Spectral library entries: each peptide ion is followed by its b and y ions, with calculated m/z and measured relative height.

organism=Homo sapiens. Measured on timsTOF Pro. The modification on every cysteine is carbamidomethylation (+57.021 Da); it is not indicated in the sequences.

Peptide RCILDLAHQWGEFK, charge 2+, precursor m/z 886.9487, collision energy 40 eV
294.181,95% = y2
317.139,100% = b2
423.224,33% = y3
480.245,42% = y4
543.307,97% = b4
658.334,66% = b5
666.325,53% = y5
771.418,66% = b6
794.383,34% = y6
842.455,86% = b7
931.442,37% = y7
979.514,55% = b8
1002.479,74% = y8
1107.573,78% = b9
1115.563,56% = y9
1293.652,36% = b10

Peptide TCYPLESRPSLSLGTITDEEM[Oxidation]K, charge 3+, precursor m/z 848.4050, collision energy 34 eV
262.086,53% = b2
334.134,30% = y5 2+
425.149,64% = b3
552.233,31% = y4
652.819,32% = b11 2+
667.260,14% = y5
696.335,29% = b12 2+
764.328,23% = b6
768.308,39% = y6
768.877,15% = y14 2+
781.388,45% = b14 2+
851.360,56% = b7
881.392,12% = y7
888.453,25% = b16 2+
890.443,20% = y16 2+
954.965,38% = y17 2+
982.440,31% = y8
1007.461,66% = b8
1060.033,65% = y19 2+
1061.012,36% = b19 2+
1141.565,100% = y20 2+
1152.545,14% = y10
1239.577,21% = y11

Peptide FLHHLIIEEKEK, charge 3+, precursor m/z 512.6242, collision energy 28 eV
261.160,64% = b2
276.155,44% = y2
388.213,85% = y6 2+
398.219,11% = b3
404.250,40% = y3
501.298,71% = y8 2+
533.293,50% = y4
535.278,64% = b4
569.827,79% = y9 2+
630.859,100% = b10 2+
638.356,76% = y10 2+
648.362,78% = b5
662.336,62% = y5
695.380,79% = b11 2+
761.446,25% = b6
775.420,51% = y6
874.530,45% = b7
888.504,25% = y7
1001.588,45% = y8